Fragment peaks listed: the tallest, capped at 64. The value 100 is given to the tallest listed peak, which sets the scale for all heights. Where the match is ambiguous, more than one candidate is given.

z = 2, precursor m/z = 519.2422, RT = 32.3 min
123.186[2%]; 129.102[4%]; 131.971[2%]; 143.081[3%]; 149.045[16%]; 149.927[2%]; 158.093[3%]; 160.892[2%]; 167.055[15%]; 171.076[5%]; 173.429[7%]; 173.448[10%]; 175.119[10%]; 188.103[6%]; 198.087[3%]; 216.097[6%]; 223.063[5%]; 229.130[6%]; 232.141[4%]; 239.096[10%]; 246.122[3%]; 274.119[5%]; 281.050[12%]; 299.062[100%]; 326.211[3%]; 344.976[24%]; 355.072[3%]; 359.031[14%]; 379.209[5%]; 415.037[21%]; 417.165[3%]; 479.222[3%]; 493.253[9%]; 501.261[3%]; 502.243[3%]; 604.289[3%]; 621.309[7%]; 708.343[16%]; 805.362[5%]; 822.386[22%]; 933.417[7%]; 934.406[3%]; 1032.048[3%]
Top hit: NTNSQNFGR
Chance of being right: 0.99
Modifications: none
Elemental formula: C41H64N16O16
Calculated mass: 1036.4686 Da
Precursor error: +1.2 ppm
Organism: Mus musculus
Precursor neutral mass: 1036.470 Da
Residues whose order the peaks leave open: N1-T2
Marked peaks: y1-17 (158.093), y1 (175.119), a2 (188.103), b2-18 (198.087), b2 (216.097), y2 (232.141), y3 (379.209), y4 (493.253), y5-17 (604.289), y5 (621.309), y6 (708.343), y7-17 (805.362), y7 (822.386)

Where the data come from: Source organism: Mus musculus. Immunoprecipitation of SLX/SLXL1 from mouse testis lysate followed by mass spectrometry. Testes from wild type, Slx knockout, Slxl1 knockout and double knockout males were compared to identify interacting proteins. Recorded for this sample: material: testis lysate; treatment: SLX/SLXL1 antibody immunoprecipitation. The proteins underwent trypsin digestion. Fragmentation was done with HCD.